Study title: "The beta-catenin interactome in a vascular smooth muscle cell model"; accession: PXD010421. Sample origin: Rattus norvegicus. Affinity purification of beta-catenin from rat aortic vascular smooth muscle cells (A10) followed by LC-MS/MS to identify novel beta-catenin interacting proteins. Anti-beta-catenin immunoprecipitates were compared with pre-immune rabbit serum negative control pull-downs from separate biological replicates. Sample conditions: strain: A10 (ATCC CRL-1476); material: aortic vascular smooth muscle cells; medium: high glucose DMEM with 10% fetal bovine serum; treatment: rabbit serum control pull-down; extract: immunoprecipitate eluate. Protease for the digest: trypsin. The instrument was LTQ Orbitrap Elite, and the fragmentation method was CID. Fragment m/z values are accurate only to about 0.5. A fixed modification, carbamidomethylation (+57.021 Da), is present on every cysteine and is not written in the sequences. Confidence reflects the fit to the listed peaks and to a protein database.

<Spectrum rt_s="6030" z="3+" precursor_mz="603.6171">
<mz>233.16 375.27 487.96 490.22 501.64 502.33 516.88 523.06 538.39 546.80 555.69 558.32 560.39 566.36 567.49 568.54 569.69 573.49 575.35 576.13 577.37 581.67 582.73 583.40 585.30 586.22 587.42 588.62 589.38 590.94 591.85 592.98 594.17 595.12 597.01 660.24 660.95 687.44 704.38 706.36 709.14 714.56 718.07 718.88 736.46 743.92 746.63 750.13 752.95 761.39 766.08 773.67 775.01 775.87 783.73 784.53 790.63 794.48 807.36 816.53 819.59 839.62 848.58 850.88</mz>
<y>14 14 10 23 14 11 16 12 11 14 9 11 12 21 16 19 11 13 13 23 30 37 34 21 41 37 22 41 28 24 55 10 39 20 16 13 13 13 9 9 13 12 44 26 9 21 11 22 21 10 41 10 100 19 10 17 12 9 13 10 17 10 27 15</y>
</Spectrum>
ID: no confident match
Measured neutral mass: 1807.829 Da